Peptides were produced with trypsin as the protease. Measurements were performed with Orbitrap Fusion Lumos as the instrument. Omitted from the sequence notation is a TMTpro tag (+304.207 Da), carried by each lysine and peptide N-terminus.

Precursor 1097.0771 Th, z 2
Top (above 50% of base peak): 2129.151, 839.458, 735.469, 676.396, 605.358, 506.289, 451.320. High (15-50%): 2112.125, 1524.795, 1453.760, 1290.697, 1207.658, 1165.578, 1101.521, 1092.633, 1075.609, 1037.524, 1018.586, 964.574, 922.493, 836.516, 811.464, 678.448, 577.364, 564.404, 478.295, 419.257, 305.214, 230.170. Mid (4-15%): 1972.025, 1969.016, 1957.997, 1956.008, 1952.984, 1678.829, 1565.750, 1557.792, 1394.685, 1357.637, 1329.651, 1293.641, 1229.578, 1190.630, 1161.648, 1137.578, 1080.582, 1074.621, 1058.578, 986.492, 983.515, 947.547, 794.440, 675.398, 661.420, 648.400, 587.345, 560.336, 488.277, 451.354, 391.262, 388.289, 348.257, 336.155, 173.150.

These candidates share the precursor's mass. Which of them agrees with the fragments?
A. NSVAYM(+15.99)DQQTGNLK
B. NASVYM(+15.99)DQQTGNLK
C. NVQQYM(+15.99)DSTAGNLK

Best fit: A
In terms of matched b and y ions, the counts are 17 for A, 15 for B and 5 for C.

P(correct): 0.99
Fragment annotation:
  451.320 y1
  564.404 y2
  678.448 y3
  735.469 y4
  836.516 y5
  964.574 y6
  1092.633 y7
  1207.658 y8
  419.257 b1
  506.289 b2
  605.358 b3
  676.396 b4
  839.458 b5
  986.492 b6
  1101.521 b7
  1229.578 b8
  1357.637 b9
  661.420 y3-NH3
  947.547 y6-NH3
  1074.621 y7-H2O
  1075.609 y7-NH3
  1190.630 y8-NH3
  1290.697 y9-CH4SO
  1453.760 y10-CH4SO
  1524.795 y11-CH4SO
  488.277 b2-H2O
  587.345 b3-H2O
  922.493 b6-CH4SO
  1037.524 b7-CH4SO
  1165.578 b8-CH4SO
  1293.641 b9-CH4SO
  1394.685 b10-CH4SO
  1565.750 b12-CH4SO
  1678.829 b13-CH4SO
  391.262 a1
  478.295 a2
  577.364 a3
  648.400 a4
  811.464 a5
  1329.651 a9
  305.214 intact tag